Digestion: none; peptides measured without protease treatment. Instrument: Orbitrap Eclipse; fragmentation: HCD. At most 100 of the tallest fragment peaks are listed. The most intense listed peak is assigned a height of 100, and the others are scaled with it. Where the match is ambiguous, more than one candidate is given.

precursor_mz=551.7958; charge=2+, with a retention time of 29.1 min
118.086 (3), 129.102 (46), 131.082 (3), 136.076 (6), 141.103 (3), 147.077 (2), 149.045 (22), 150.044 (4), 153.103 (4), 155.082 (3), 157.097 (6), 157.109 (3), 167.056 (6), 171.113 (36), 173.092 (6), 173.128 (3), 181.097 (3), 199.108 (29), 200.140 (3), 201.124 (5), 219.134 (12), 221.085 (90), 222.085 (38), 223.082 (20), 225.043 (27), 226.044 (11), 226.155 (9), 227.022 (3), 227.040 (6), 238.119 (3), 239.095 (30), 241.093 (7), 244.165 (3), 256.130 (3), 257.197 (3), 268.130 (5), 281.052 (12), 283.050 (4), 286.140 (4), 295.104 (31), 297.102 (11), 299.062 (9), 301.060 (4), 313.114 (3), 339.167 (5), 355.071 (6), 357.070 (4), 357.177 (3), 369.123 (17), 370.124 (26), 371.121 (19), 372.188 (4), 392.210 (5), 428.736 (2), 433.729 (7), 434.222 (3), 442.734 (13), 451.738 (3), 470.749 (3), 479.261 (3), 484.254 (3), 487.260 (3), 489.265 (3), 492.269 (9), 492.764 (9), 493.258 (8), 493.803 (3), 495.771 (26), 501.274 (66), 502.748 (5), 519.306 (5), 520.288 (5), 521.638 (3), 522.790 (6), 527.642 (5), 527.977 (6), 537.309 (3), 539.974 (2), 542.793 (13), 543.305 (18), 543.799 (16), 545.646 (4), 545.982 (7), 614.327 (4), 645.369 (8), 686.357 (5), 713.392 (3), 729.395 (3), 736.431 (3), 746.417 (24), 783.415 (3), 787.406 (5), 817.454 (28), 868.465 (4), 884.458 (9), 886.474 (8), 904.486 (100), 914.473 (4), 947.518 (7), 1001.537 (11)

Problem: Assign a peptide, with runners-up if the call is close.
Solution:
* TPSATRVGNTV [0.99]

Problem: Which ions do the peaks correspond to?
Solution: 118.086 = y1; 219.134 = y2; 489.265 = y5; 645.369 = y6; 746.417 = y7; 817.454 = y8; 904.486 = y9; 1001.537 = y10; 501.274 = y10^2+; 199.108 = b2; 286.140 = b3; 357.177 = b4; 614.327 = b6; 713.392 = b7; 884.458 = b9; 442.734 = b9^2+; 493.258 = b10^2+; 201.124 = y2-H2O; 372.188 = y4-H2O; 729.395 = y7-NH3; 886.474 = y9-H2O; 492.269 = y10-H2O^2+; 492.764 = y10-NH3^2+; 181.097 = b2-H2O; 268.130 = b3-H2O; 339.167 = b4-H2O; 433.729 = b9-H2O^2+; 434.222 = b9-NH3^2+; 484.254 = b10-H2O^2+; 171.113 = a2; 542.793 = prec-H2O^2+; 238.119 = int PSA-H2O; 256.130 = int PSA

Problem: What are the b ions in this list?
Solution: b2, b3, b4, b6, b7, b9 and b10.

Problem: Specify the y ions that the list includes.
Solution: y1, y2, y5, y6, y7, y8, y9 and y10.

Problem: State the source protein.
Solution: Insulin receptor substrate 1 (IRS1, P35568), residues 1107 to 1117.